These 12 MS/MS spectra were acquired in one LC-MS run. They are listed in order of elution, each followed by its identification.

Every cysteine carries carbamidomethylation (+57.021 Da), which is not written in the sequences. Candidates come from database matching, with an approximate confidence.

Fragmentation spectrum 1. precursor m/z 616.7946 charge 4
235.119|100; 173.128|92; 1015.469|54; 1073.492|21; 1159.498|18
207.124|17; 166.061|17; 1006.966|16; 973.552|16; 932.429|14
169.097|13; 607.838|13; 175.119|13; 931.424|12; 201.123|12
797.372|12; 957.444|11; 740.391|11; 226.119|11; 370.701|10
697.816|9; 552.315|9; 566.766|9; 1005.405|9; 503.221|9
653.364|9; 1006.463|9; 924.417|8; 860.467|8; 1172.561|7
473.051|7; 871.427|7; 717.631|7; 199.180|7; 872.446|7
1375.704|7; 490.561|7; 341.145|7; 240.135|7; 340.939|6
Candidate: SLPHPAYSSNTHVSDMSTYNKK (confidence 0.90)
Precursor error: +0.2 ppm; Observed mass: 2463.149 Da; Residues whose order the peaks leave open: S1-L2, P3-H4, P5-A6, Y7-H12, S14-D15, Y19-K22
Explained peaks:
235.12,internal PH
173.13,a(2)
1015.47,y(18)^2+
1073.49,y(9)
207.12,internal PH-CO
1006.97,y(18)-NH3^2+
169.10,internal PA
931.42,y(16)^2+
201.12,b(2)
797.37,b(15)^2+
740.39,y(6)
370.70,y(6)^2+
552.32,y(4)
566.77,y(20)^4+
653.36,y(5)
1006.46,y(18)-H2O^2+
1172.56,y(10)
871.43,y(7)

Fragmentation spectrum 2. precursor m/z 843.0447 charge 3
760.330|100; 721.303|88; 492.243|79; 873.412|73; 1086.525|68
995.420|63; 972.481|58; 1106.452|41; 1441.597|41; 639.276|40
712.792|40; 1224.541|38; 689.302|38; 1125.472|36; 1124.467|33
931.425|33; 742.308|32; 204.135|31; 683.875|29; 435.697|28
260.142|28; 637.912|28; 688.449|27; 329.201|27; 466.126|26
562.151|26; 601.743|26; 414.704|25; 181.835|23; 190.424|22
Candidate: MKEDGQAIVNPGYENNQM(+15.99)SGGSGK (confidence 0.90)
Precursor error: +0.3 ppm; Observed mass: 2526.112 Da; Residues whose order the peaks leave open: M1-K2, E3-A7, P11-Y13, N15-Q17, S19-S22, G23-K24
Explained peaks:
760.33,b(7)
721.30,y(14)^2+
492.24,y(6)
873.41,b(8)
1086.53,b(10)
995.42,y(10)
972.48,b(9)
1106.45,y(11)-H2O
1441.60,y(14)
639.28,y(7)
712.79,y(14)-NH3^2+
689.30,y(14)-CH4SO^2+
1125.47,y(11) isotope
1124.47,y(11)
931.43,y(10)-CH4SO
204.14,y(2)
260.14,b(2)

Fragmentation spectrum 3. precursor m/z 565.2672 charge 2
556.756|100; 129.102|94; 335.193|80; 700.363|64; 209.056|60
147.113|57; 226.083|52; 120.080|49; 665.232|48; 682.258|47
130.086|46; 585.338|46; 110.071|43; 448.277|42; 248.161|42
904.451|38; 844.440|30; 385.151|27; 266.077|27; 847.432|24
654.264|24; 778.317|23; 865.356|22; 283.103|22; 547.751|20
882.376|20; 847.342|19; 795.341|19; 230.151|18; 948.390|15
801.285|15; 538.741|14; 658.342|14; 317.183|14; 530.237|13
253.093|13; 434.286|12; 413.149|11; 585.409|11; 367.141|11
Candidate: (-17.03)-QNGFDHLSTK (confidence 0.99)
Precursor error: -0.1 ppm; Observed mass: 1128.520 Da; Residues whose order the peaks leave open: Q1-N2
Explained peaks:
556.76,precursor-NH3^2+
129.10,y(1)-H2O
335.19,y(3)
700.36,y(6)
209.06,b(2)-NH3
147.11,y(1)
226.08,b(2)
120.08,immonium F
665.23,b(6)-NH3
682.26,b(6)
130.09,y(1)-NH3
585.34,y(5)
110.07,immonium H
448.28,y(4)
248.16,y(2)
904.45,y(8)
266.08,b(3)-NH3
847.43,y(7)
654.26,a(6)
778.32,b(7)-NH3
865.36,b(8)-NH3
283.10,b(3)
882.38,b(8)
795.34,b(7)
230.15,y(2)-H2O
317.18,y(3)-H2O
253.09,internal DH
413.15,b(4)-NH3

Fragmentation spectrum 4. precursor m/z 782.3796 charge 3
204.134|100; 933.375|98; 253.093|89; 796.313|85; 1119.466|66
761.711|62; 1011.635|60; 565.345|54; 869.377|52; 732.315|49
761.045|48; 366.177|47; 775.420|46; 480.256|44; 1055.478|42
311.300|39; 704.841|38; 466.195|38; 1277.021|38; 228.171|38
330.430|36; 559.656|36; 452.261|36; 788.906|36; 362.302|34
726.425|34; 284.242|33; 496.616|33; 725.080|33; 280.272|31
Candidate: VKDHITLSQGFSVHTNDM(+15.99)DGK (confidence 0.90)
Precursor error: +2.2 ppm; Observed mass: 2344.117 Da; Residues whose order the peaks leave open: V1-K2, D3-H4, I5-F11, S12-V13, T15-D17, M18-D19, G20-K21
Explained peaks:
204.13,y(2)
933.38,y(8)
796.31,y(7)
1119.47,y(10)
869.38,y(8)-CH4SO
732.32,y(7)-CH4SO
761.05,precursor-CH4SO^3+
366.18,internal DHI
775.42,b(14)^2+
480.26,b(4)
1055.48,y(10)-CH4SO
466.20,y(4)
228.17,b(2)
452.26,a(4)

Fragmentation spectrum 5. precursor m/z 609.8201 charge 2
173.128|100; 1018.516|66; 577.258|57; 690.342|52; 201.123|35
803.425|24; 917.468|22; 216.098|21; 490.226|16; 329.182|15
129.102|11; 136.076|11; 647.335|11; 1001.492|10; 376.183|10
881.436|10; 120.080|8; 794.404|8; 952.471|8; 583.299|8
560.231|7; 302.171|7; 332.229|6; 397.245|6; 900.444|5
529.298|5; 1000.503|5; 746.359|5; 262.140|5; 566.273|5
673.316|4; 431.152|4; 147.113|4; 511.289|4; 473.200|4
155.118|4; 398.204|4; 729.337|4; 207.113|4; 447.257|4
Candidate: TVTNLLSNNDK (confidence 0.99)
Precursor error: +0.4 ppm; Observed mass: 1217.626 Da; Residues whose order the peaks leave open: T1-V2
Explained peaks:
173.13,a(2)
1018.52,y(9)
577.26,y(5)
690.34,y(6)
201.12,b(2)
803.43,y(7)
917.47,y(8)
216.10,internal TN
490.23,y(4)
329.18,internal TNL
129.10,y(1)-H2O
1001.49,y(9)-NH3
376.18,y(3)
560.23,y(5)-NH3
302.17,b(3)
900.44,y(8)-NH3
529.30,b(5)
1000.50,y(9)-H2O
262.14,y(2)
673.32,y(6)-NH3
431.15,internal SNND
147.11,y(1)
511.29,b(5)-H2O
473.20,y(4)-NH3
398.20,b(4)-H2O

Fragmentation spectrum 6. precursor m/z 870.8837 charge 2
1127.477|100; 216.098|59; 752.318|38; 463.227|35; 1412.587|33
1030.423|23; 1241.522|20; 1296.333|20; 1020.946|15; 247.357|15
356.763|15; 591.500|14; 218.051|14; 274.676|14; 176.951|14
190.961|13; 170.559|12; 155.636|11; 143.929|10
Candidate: TNIGNNPFMSSDSSNR (confidence 0.90)
Precursor error: -0.3 ppm; Observed mass: 1739.753 Da; Residues whose order the peaks leave open: T1-N2, G4-N5, F8-M9, S10-D12, S13-R16
Explained peaks:
1127.48,y(10)
216.10,b(2)
752.32,y(7)
463.23,y(4)
1412.59,y(13)
1030.42,y(9)
1241.52,y(11)

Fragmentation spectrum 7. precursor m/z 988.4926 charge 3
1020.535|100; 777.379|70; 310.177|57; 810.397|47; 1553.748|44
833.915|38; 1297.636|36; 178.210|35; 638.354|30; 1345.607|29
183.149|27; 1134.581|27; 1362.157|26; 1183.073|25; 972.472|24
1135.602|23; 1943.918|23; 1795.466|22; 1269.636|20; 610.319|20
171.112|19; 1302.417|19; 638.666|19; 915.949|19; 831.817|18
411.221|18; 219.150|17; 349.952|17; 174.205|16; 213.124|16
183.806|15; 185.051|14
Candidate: KLEEVYEDRYVEIYNPLGDLNTYK (confidence 0.90)
Precursor error: -1.4 ppm; Observed mass: 2962.456 Da; Residues whose order the peaks leave open: K1-V5, Y6-E12, P16-L17, G18-D19, L20-N21, Y23-K24
Explained peaks:
1020.54,y(9)
777.38,b(12)^2+
310.18,y(2)
810.40,y(7)
1553.75,b(12)
833.92,b(13)^2+
1297.64,y(11)
638.35,y(5)
1134.58,y(10)
1183.07,y(19)^2+
972.47,b(15)^2+
1943.92,b(15)
610.32,internal PLGDLN
171.11,internal LG
411.22,y(3)

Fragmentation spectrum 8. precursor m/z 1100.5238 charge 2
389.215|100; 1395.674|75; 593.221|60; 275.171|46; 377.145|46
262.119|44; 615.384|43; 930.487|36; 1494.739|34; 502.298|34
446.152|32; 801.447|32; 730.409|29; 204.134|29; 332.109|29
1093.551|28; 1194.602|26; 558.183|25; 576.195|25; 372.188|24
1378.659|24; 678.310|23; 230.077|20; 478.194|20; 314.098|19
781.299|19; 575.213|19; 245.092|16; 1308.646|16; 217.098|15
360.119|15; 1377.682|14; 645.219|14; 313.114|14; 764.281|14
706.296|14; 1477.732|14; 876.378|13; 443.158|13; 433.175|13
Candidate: FNDTDIVSNTYEADLINAGK (confidence 0.99)
Precursor error: -0.0 ppm; Observed mass: 2199.033 Da; Residues whose order the peaks leave open: F1-N2, G19-K20
Explained peaks:
389.22,y(4)
1395.67,y(13)
593.22,b(5)
275.17,y(3)
377.15,b(3)
262.12,b(2)
615.38,y(6)
930.49,y(9)
1494.74,y(14)
502.30,y(5)
446.15,internal NDTD
801.45,y(8)
730.41,y(7)
204.13,y(2)
332.11,internal DTD
1093.55,y(10)
1194.60,y(11)
576.20,b(5)-NH3
372.19,y(4)-NH3
1378.66,y(13)-NH3
230.08,internal ND
478.19,b(4)
314.10,internal DTD-H2O
575.21,b(5)-H2O
245.09,b(2)-NH3
1308.65,y(12)
360.12,b(3)-NH3

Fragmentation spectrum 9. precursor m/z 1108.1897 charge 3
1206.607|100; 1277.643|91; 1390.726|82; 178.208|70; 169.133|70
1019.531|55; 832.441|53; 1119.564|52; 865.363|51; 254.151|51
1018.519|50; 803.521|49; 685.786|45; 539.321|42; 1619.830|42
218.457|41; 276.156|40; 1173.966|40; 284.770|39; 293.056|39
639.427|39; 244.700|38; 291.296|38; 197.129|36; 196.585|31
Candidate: ENDKNTYYCTAFPVGTALASTWNESLIEK (confidence 0.90)
Precursor error: -0.8 ppm; Observed mass: 3321.547 Da; Residues whose order the peaks leave open: E1-Y7, Y8-V14, G15-A17, N23-I27, E28-K29
Explained peaks:
1206.61,y(10)
1277.64,y(11)
1390.73,y(12)
169.13,internal PV-CO
832.44,y(7)
1119.56,y(9)
865.36,b(7)
254.15,internal PVG
1018.52,y(8)
539.32,internal PVGTAL
1619.83,y(15)
276.16,y(2)
197.13,internal PV

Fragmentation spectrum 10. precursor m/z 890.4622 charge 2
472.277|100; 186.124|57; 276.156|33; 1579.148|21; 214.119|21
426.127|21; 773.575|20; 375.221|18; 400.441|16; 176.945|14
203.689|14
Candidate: NVDSFVEQYLIPVEK (confidence 0.90)
Precursor error: +0.4 ppm; Observed mass: 1778.910 Da; Residues whose order the peaks leave open: N1-V2, D3-I11, E14-K15
Explained peaks:
472.28,y(4)
186.12,a(2)
276.16,y(2)
214.12,b(2)
375.22,y(3)

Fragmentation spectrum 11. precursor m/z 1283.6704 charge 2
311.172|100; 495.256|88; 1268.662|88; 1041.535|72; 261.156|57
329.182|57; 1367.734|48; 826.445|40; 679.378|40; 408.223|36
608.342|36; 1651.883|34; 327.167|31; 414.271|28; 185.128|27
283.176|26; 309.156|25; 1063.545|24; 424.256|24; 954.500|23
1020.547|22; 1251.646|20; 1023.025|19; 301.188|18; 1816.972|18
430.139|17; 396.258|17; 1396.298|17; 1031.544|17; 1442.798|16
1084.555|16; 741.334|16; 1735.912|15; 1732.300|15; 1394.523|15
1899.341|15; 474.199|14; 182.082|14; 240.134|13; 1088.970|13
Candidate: LAGSIPTQM(+15.99)GNLVNLSQFALSFNK (confidence 0.99)
Precursor error: +0.1 ppm; Observed mass: 2565.326 Da; Residues whose order the peaks leave open: L1-A2, G3-S4, I5-M9, G10-L12, N14-L15, N23-K24
Explained peaks:
311.17,b(4)-H2O
495.26,y(4)
1268.66,y(11)
1041.54,y(9)
261.16,y(2)
329.18,b(4)
1367.73,y(12)
826.45,y(7)
679.38,y(6)
408.22,y(3)
608.34,y(5)
1651.88,y(15)
327.17,internal PTQ
185.13,b(2)
309.16,internal PTQ-H2O
424.26,b(5)-H2O
954.50,y(8)
1251.65,y(11)-NH3
301.19,a(4)
474.20,internal PTQM(+15.99)

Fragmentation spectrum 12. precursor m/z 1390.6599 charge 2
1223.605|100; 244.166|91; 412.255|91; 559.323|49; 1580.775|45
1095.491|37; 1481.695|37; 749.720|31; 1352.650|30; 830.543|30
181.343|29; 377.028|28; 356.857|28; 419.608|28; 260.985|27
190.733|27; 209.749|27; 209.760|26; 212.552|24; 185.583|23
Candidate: DLPLGPDNTNYVEEPFGESFFPAPK (confidence 0.90)
Precursor error: +1.3 ppm; Observed mass: 2779.305 Da; Residues whose order the peaks leave open: D1-Y11, P15-F20, P22-A23, P24-K25
Explained peaks:
1223.61,y(11)
244.17,y(2)
412.26,y(4)
559.32,y(5)
1580.78,y(14)
1481.70,y(13)
1352.65,y(12)

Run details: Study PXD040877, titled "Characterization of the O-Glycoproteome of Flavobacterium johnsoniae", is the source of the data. The analysed material came from Flavobacterium johnsoniae UW101. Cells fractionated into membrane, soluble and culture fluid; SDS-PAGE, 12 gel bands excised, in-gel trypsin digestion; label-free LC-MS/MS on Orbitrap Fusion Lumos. Conditions of this sample: strain: UW101; extract: SDS-PAGE gel bands, trypsin digest. Peptides were produced with trypsin as the protease. Data were collected on Orbitrap Fusion Lumos.